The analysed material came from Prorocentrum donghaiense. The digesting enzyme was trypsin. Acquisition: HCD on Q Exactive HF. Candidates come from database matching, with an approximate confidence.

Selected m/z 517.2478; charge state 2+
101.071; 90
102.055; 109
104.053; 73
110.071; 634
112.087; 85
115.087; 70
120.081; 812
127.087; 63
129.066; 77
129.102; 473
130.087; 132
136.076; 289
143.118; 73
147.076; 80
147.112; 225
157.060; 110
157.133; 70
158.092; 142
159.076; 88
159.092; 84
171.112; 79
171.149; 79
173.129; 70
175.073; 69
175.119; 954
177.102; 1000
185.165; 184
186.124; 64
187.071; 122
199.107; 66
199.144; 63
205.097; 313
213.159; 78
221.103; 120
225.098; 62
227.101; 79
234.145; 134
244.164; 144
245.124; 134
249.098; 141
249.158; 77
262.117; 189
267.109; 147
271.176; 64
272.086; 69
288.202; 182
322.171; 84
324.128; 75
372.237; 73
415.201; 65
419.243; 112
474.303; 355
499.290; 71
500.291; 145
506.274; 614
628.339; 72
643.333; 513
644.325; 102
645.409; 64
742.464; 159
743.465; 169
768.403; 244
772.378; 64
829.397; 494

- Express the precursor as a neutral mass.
  1032.481 Da, obtained as 2 × (m/z − 1.00728).

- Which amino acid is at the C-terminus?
  R = arginine.

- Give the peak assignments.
  175.12 = y1 +R | 288.20 = y2 +I | 419.24 = y3 +M | 506.27 = y4 +S | 643.33 = y5 +H | 322.17 = y5++ | 772.38 = y6 +E | 829.40 = y7 +G | 415.20 = y7++ | 205.10 = b2 +GF | 262.12 = b3 +G | 158.09 = y1-NH3 | 271.18 = y2-NH3 | 245.12 = y4-NH3++ | 177.10 = a2 | 159.08 = GE-CO internal | 187.07 = GE internal | 225.10 = HS internal | 249.10 = EH-H2O internal | 267.11 = EH internal | 324.13 = GEH internal | 102.06 = imm E | 104.05 = imm M | 110.07 = imm H | 112.09 = imm R-NH3 | 120.08 = imm F

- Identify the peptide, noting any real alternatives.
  {"GFGEHSMIR": 0.99}

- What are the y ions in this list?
  y1, y2, y3, y4, y5, y6 and y7.

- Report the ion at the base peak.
  m/z 177.102: a2, the first 2 residues (GF), charge 1+, minus CO.